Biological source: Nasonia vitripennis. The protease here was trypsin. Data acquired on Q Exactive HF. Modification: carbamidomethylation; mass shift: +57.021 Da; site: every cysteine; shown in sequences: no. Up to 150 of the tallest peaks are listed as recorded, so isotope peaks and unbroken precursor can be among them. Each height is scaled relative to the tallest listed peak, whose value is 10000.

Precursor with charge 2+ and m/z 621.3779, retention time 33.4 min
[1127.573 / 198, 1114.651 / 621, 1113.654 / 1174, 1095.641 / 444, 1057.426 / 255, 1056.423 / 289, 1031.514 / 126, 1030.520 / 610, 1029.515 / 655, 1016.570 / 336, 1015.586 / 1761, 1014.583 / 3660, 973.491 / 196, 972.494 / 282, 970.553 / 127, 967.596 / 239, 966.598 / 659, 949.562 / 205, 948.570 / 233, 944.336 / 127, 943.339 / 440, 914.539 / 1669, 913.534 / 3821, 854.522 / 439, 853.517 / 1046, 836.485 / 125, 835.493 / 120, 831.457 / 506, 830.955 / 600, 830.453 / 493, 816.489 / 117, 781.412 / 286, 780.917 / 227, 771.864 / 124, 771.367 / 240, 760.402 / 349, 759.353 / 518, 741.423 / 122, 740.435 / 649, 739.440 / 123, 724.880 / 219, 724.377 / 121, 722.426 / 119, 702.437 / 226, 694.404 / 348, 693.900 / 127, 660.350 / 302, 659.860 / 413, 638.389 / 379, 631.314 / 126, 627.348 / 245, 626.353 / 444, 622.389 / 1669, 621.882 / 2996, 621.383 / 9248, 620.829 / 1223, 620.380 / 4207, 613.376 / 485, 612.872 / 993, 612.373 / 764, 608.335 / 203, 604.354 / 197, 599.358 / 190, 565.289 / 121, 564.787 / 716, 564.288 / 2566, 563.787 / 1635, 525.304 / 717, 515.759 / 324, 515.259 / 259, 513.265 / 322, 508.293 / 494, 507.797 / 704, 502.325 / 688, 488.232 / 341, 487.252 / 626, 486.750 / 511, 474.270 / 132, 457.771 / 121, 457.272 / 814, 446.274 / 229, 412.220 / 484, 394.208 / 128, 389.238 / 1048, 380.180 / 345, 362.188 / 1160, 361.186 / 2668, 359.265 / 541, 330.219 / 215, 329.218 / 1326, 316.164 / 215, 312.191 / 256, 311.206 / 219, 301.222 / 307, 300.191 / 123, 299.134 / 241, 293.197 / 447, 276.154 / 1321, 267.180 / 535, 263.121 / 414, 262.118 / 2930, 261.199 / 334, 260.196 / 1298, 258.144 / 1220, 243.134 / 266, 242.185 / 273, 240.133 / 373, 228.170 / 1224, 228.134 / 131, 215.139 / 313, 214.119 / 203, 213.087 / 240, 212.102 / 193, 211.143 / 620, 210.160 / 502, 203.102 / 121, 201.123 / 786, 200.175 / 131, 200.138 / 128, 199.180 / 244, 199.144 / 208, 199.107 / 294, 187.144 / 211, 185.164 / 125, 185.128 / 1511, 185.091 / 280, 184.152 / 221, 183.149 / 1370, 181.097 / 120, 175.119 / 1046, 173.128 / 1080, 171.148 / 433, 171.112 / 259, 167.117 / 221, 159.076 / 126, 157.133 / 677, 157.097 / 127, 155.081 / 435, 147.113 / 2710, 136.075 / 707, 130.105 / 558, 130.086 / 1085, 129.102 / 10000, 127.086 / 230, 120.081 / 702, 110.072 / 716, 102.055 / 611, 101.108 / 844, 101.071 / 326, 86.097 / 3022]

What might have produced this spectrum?
KVTPNSIIIEK
Reliability: almost certain, 99%
Also possible: n/a

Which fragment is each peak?
86.097: L/I immonium, 101.108: a1, 102.055: E immonium, 129.102: y1-H2O, 130.086: y1-NH3, 130.105: y1-H2O isotope, 147.113: y1, 200.175: a2, 210.160: b2-H2O, 211.143: b2-NH3, 228.170: b2, 258.144: y2-H2O, 276.154: y2, 299.134: int. PNS, 301.222: a3, 311.206: b3-H2O, 312.191: b3-NH3, 329.218: b3, 330.219: b3 isotope, 389.238: y3, 412.220: int. VTPN, 457.272: y8++, 457.771: y8++ isotope, 502.325: y4, 507.797: y9++, 508.293: y9++ isotope, 525.304: int. PNSII, 612.373: precursor-H2O++, 612.872: precursor-NH3++, 613.376: precursor-NH3++ isotope, 627.348: b6, 638.389: int. PNSIII, 702.437: y6, 722.426: b7-H2O, 740.435: b7, 816.489: y7, 835.493: b8-H2O, 836.485: b8-NH3, 853.517: b8, 854.522: b8 isotope, 913.534: y8, 914.539: y8 isotope, 966.598: b9, 967.596: b9 isotope, 1014.583: y9, 1015.586: y9 isotope, 1095.641: b10, 1113.654: y10, 1114.651: y10 isotope

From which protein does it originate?
Neuroglian (A0A7M7TAD1), residues 383 to 393 (not unique: other genes encoding it, 2).

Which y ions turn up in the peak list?
y1, y2, y3, y4, y6, y7, y8, y9 and y10.